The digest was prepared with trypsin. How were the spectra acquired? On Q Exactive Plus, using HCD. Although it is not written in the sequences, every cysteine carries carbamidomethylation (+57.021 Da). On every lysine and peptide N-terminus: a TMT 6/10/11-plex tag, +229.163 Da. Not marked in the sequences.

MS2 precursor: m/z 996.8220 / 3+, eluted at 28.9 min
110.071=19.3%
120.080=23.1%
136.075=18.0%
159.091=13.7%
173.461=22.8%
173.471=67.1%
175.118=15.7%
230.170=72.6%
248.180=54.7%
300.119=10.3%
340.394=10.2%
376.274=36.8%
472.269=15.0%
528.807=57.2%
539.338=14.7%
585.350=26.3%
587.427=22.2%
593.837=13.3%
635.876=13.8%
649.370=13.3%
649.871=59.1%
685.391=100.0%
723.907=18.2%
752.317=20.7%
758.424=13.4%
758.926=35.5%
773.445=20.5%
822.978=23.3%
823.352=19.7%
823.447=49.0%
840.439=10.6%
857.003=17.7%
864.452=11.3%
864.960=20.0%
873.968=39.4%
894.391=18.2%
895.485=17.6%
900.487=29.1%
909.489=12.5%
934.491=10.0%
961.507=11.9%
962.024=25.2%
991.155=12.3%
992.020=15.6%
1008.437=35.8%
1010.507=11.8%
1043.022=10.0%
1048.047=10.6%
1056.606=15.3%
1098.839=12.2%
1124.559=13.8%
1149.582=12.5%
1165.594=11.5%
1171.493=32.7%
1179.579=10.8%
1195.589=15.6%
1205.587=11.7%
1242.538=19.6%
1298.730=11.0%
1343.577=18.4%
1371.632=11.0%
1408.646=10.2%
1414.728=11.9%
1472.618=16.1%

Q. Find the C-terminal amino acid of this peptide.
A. R, that is, arginine.

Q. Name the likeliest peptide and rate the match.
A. KPAGEDLEAFETAYNAACGCISR
ID confidence: 99%

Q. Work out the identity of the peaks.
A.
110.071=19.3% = ?
120.080=23.1% = imm F
136.075=18.0% = imm Y
159.091=13.7% = ?
173.461=22.8% = ?
173.471=67.1% = ?
175.118=15.7% = y1
230.170=72.6% = tag ion
248.180=54.7% = ?
300.119=10.3% = ?
340.394=10.2% = ?
376.274=36.8% = ?
472.269=15.0% = ?
528.807=57.2% = b6++
539.338=14.7% = ?
585.350=26.3% = b7++
587.427=22.2% = b1
593.837=13.3% = ?
635.876=13.8% = ?
649.370=13.3% = ?
649.871=59.1% = b8++
685.391=100.0% = b9++
723.907=18.2% = ?
752.317=20.7% = y6
758.424=13.4% = ?
758.926=35.5% = b10++
773.445=20.5% = ?
822.978=23.3% = ?
823.352=19.7% = y7
823.447=49.0% = b11++
840.439=10.6% = ?
857.003=17.7% = ?
864.452=11.3% = ?
864.960=20.0% = b12-H2O++
873.968=39.4% = b12++
894.391=18.2% = y8
895.485=17.6% = ?
900.487=29.1% = b13-H2O++
909.489=12.5% = b13++
934.491=10.0% = ?
961.507=11.9% = ?
962.024=25.2% = ?
991.155=12.3% = precursor-NH3+++
992.020=15.6% = ?
1008.437=35.8% = y9
1010.507=11.8% = ?
1043.022=10.0% = ?
1048.047=10.6% = b15++
1056.606=15.3% = b6
1098.839=12.2% = ?
1124.559=13.8% = ?
1149.582=12.5% = ?
1165.594=11.5% = ?
1171.493=32.7% = y10
1179.579=10.8% = ?
1195.589=15.6% = ?
1205.587=11.7% = ?
1242.538=19.6% = y11
1298.730=11.0% = b8
1343.577=18.4% = y12
1371.632=11.0% = ?
1408.646=10.2% = ?
1414.728=11.9% = ?
1472.618=16.1% = y13

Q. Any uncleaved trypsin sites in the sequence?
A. There are none.

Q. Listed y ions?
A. y1, y6, y7, y8, y9, y10, y11, y12 and y13.